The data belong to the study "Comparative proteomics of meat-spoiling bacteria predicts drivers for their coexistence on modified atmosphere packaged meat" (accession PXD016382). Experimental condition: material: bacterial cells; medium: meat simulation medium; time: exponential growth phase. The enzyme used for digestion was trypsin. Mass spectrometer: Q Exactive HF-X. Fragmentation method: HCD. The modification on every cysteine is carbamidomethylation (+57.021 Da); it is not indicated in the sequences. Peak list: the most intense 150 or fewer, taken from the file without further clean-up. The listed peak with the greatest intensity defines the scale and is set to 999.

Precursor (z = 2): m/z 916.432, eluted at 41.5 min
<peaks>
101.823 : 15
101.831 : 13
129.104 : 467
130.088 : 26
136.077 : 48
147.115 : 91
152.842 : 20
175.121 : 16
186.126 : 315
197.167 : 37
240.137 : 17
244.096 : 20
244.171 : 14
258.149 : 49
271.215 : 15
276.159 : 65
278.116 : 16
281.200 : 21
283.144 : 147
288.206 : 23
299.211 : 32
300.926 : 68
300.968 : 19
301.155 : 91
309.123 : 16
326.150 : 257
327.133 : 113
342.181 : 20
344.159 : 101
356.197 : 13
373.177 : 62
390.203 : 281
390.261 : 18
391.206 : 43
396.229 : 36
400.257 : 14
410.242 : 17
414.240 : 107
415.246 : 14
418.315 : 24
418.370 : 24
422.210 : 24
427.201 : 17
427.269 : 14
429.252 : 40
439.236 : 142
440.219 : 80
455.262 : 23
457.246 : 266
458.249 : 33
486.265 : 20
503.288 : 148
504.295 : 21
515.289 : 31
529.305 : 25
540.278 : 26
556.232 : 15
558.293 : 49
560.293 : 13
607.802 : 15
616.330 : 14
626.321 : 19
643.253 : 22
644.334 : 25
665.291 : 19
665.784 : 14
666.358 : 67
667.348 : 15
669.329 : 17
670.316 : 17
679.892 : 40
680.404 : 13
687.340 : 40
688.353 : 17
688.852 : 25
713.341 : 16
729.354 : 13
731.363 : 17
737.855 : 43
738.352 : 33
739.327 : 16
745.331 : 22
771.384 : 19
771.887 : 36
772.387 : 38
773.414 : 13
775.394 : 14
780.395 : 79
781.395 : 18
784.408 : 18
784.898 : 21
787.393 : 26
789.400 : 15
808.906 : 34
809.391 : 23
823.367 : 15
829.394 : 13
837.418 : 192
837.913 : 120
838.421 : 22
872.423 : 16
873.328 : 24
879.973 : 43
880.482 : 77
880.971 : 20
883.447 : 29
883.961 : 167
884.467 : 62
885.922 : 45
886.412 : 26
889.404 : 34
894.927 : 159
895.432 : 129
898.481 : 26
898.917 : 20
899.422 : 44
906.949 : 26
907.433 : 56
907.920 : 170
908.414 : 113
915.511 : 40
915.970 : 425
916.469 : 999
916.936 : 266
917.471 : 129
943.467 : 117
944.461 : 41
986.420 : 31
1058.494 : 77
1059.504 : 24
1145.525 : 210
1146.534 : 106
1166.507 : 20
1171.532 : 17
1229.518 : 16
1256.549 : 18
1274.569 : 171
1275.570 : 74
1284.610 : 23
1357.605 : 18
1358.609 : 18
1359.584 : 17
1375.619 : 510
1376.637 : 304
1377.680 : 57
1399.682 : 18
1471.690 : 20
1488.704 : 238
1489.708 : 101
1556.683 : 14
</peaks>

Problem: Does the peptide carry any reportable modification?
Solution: Yes (carbamylation on the N-terminus).

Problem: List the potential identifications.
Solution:
#1 (carb)-DGKITESDYNYINEK	85%

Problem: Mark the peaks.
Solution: 129.104 y1-H2O | 130.088 y1-NH3 | 136.077 imm Y | 147.115 y1 | 186.126 int GK | 244.096 int NE | 258.149 y2-H2O | 276.159 y2 | 278.116 int YN | 299.211 int GKI | 326.150 b3-H2O | 327.133 b3-NH3 | 344.159 b3 | 373.177 y3-NH3 | 390.203 y3 | 391.206 y3 13C | 429.252 a4 | 439.236 b4-H2O | 440.219 b4-NH3 | 457.246 b4 | 458.249 b4 13C | 486.265 y4-NH3 | 503.288 y4 | 504.295 y4 13C | 540.278 b5-H2O | 558.293 b5 | 665.291 b11²⁺ | 666.358 y5 | 669.329 b6-H2O | 670.316 b6-NH3 | 687.340 b6 | 780.395 y6 | 781.395 y6 13C | 808.906 y13²⁺ | 837.418 y14²⁺ | 837.913 y14²⁺ 13C | 838.421 y14²⁺ 13C2 | 889.404 b8 | 907.433 p-H2O²⁺ | 907.920 p-NH3²⁺ | 908.414 p-NH3²⁺ 13C | 943.467 y7 | 1058.494 y8 | 1059.504 y8 13C | 1145.525 y9 | 1146.534 y9 13C | 1166.507 b10 | 1256.549 y10-H2O | 1274.569 y10 | 1275.570 y10 13C | 1357.605 y11-H2O | 1358.609 y11-H2O 13C | 1375.619 y11 | 1471.690 y12-NH3 | 1488.704 y12 | 1489.708 y12 13C

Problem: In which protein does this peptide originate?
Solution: Extracellular electron transfer flavoprotein PplA (pplA, A0AAW9K6Z1, Carnobacterium maltaromaticum), residues 91 to 105.